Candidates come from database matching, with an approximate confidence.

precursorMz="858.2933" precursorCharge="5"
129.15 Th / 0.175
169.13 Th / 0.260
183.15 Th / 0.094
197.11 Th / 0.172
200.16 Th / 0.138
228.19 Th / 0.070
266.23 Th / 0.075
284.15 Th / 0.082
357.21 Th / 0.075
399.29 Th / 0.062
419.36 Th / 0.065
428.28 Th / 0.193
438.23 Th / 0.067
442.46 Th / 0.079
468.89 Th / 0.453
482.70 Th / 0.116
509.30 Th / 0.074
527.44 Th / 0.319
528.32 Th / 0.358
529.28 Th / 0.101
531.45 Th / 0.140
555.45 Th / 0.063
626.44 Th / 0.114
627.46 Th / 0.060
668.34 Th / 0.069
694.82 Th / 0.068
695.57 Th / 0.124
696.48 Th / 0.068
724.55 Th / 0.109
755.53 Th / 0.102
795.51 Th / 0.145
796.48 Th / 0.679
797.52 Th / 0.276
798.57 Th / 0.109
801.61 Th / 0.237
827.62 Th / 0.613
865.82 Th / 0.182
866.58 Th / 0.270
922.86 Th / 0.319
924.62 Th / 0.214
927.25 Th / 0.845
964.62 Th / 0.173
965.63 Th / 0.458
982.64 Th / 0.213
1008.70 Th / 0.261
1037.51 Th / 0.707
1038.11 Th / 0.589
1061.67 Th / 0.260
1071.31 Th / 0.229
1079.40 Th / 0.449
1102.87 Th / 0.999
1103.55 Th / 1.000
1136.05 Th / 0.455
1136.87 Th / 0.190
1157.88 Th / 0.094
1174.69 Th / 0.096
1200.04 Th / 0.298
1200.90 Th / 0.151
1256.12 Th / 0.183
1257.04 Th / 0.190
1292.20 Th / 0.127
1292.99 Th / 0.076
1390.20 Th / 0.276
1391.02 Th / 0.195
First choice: QVEVKEGLVPVSEDPVAIKIAELLENVTLIHKPVSLQPR
Reliability: firm
Elemental formula: C194H328N50O58
Matched intensity: 53%
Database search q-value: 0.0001
Source protein: Ubiquitin carboxyl-terminal hydrolase 10 (USP10, Q14694)
Position in protein: 377-415
Organism: Homo sapiens
Order taken from the database: Q1-V2, V4-L8, P10-V11, S12-D14, P15-V16, K19-I20, A21-L23, L24-E25, N26-V27, T28-L29, P33-R39
Annotation: 796.48 y7, 924.62 y8, 1061.67 y9, 1174.69 y10, 694.82 y12^2+, 801.61 y14^2+, 922.86 y16^2+, 1079.40 y19^2+, 1200.04 y21^2+, 1256.12 y22^2+, 1292.20 y23^2+, 1390.20 y25^2+, 927.25 y25^3+, 1037.51 y28^3+, 1102.87 y30^3+, 228.19 b2, 357.21 b3, 442.46 b8^2+, 982.64 b9, 755.53 b14^2+, 438.23 b4-H2O, 964.62 b9-H2O, 200.16 a2, 428.28 a4, 531.45 y9^2+ or b10-H2O^2+, 965.63 y26^3+ or b9-NH3, 1136.05 y20^2+ or y31^3+, 797.52 y7 13C

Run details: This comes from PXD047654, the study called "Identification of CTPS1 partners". Source species: Homo sapiens. Sample details: strain: HEK293T; material: cells; extract: GFP-Trap immunoprecipitate, on-bead tryptic digest. Proteins were subjected to digestion with trypsin. Mass spectrometer: Orbitrap Fusion. Fragmentation method: HCD. Fragment masses are of low resolution, good to about 0.5 m/z.